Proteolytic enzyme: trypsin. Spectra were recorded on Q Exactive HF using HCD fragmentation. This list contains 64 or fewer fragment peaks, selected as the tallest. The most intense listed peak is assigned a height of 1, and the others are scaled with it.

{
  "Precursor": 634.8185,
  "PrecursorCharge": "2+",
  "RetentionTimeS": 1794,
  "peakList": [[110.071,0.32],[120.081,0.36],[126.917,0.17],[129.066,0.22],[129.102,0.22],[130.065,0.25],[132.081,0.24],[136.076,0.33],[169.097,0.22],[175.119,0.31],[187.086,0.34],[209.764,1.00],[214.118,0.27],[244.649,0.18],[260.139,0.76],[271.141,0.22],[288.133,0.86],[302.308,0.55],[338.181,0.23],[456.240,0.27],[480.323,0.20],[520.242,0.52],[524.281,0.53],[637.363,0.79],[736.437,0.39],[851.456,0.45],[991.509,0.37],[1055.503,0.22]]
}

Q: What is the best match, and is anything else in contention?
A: VNGM(+15.99)DVLSVYR
Confidence in the match: near certain

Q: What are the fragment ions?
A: 175.119: y1 +R, 338.181: y2 +Y, 524.281: y4 +SV, 637.363: y5 +L, 736.437: y6 +V, 851.456: y7 +D, 1055.503: y9 +GM(+15.99), 214.118: b2 +VN, 271.141: b3 +G, 136.076: imm. Y

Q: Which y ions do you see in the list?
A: y1, y2, y4, y5, y6, y7 and y9.